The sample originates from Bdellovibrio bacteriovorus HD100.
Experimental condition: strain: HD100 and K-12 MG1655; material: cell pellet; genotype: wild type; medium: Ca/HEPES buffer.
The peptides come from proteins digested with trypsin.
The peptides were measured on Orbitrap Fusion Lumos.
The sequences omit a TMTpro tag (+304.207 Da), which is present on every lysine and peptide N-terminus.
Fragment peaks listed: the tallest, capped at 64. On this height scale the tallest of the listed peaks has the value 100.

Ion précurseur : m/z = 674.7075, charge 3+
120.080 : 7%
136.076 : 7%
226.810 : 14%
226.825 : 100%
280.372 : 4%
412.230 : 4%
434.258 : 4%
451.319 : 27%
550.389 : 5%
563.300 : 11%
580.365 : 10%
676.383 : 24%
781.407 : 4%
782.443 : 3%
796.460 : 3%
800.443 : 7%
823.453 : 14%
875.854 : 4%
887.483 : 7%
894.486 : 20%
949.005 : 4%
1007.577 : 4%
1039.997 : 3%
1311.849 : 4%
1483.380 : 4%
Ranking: {"EEIFALQSGYEK": 0.99}
Molecular formula: C80[13C]14H146N16[15N]4O28
Calculated mass: 2021.0967 Da
Mass error: +2.0 ppm
Matched intensity: 49%
Bonds covered: 10 of 11
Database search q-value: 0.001
From protein: Uncharacterized protein (Bd2356, Q6MKN2)
Location: 307-318
Organism: Bdellovibrio bacteriovorus
Observed mass: 2021.101 Da
Interpreted peaks: 451.319 is y1 | 676.383 is b3 | 894.486 is b5 | 823.453 is b4 | 563.300 is b2 | 580.365 is y2 | 800.443 is y4 | 136.076 is immonium Y | 120.080 is immonium F | 887.483 is y5 | 434.258 is b1 | 1007.577 is b6 | 782.443 is y4-H2O